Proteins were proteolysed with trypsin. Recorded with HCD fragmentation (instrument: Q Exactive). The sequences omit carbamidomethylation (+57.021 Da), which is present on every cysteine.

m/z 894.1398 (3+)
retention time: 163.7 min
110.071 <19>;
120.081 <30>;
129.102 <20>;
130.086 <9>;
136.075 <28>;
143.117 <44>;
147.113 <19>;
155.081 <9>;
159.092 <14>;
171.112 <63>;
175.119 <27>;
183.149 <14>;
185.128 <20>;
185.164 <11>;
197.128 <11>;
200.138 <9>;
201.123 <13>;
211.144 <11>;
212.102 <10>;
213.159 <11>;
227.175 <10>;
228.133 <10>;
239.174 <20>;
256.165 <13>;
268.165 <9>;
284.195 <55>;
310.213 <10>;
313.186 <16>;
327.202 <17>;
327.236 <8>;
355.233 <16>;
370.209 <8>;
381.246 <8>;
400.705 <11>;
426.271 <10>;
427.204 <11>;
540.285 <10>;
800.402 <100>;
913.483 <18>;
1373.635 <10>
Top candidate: AVLAAGPIGLMQAVM(+15.99)DNVIPYIHDR
P(correct): 60%
Also possible: AVLAAGPIGLM(+15.99)QAVMDNVIPYIHDR (confidence 30%)
Assigned peaks for the first candidate: 800.402 [y6] | 171.112 [b2] | 284.195 [b3] | 143.117 [a2] | 136.075 [Y immonium] | 175.119 [y1] | 185.128 [int. LA] | 110.071 [H immonium] | 913.483 [y7] | 327.202 [int. NVI] | 313.186 [int. LAAG] | 355.233 [b4] | 183.149 [int. PI-28] | 256.165 [int. LAA] | 400.705 [y6(2+)] | 211.144 [int. PI] | 213.159 [int. VL] | 185.164 [int. VL-28] | 427.204 [y3] | 540.285 [y4] | 310.213 [int. VIP] | 426.271 [b5] | 268.165 [int. GPI] | 155.081 [int. GP] | 381.246 [int. PIGL] | 327.236 [a4]